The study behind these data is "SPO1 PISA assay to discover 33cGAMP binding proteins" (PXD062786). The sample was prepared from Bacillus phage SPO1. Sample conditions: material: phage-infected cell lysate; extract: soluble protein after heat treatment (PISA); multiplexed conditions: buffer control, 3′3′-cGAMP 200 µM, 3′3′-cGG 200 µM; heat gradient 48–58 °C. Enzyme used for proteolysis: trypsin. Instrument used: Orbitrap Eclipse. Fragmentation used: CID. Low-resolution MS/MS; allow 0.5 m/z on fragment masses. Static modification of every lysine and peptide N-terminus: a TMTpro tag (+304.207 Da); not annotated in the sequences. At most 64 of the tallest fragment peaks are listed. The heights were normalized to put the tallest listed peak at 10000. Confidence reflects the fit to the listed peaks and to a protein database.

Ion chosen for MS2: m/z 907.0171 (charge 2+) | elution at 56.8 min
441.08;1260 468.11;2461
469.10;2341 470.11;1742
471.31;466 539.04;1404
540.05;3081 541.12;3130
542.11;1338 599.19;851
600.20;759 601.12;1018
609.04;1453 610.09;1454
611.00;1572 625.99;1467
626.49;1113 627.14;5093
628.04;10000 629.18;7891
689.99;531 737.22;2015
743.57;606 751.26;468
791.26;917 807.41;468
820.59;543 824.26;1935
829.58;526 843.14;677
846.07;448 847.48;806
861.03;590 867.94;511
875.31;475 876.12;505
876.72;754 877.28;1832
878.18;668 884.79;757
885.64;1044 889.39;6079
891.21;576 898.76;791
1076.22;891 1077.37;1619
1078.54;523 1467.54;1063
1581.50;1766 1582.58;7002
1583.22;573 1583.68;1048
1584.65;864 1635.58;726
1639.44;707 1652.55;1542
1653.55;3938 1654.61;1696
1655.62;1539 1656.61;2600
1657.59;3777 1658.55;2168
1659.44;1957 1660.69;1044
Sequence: KGETVTLEDGR - 85%
Modifications: only the fixed ones | Calculated mass: 1812.0238 Da | Precursor mass error: -2.3 ppm | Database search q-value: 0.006 | Residues the ladder does not order: G2-R11
Identified fragments: y10++ (539.04)